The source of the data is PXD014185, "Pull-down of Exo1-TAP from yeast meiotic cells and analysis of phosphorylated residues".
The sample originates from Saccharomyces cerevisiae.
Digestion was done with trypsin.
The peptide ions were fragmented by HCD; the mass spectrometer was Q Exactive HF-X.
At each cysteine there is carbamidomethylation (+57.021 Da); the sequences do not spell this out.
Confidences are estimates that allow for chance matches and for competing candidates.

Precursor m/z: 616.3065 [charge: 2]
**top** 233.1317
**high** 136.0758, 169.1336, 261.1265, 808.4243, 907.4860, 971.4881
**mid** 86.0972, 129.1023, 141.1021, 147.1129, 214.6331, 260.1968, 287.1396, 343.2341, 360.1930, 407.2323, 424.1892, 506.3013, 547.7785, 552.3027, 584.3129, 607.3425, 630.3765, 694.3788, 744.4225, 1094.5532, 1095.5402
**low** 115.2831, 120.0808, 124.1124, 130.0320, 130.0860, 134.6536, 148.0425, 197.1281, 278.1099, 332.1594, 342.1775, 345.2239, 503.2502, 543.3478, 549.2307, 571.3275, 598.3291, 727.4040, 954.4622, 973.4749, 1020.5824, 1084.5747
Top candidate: M(ox)IYNSTVM(ox)LK (prob. 99%)
Mods: oxidation on M1 and oxidation on M8
Monoisotopic mass: 1230.5988 Da
Precursor error: -0.3 ppm
Protein match: Sporulation-specific protein 22 (SPO22, P40511)
Species: Saccharomyces cerevisiae
Neutral mass: 1230.598 Da
Order not fixed by the main ion series: none
Peaks accounted for:
- 86.0972: L/I immonium
- 129.1023: y(1)-H2O
- 130.0860: y(1)-NH3
- 136.0758: Y immonium
- 147.1129: y(1)
- 197.1281: b(2)-CH4SO
- 233.1317: a(2)
- 260.1968: y(2)
- 261.1265: b(2)
- 343.2341: y(3)-CH4SO
- 360.1930: b(3)-CH4SO
- 407.2323: y(3)
- 424.1892: b(3)
- 506.3013: y(4)
- 543.3478: y(5)-CH4SO
- 607.3425: y(5)
- 694.3788: y(6)
- 744.4225: y(7)-CH4SO
- 808.4243: y(7)
- 907.4860: y(8)-CH4SO
- 954.4622: y(8)-NH3
- 971.4881: y(8)
- 1084.5747: y(9)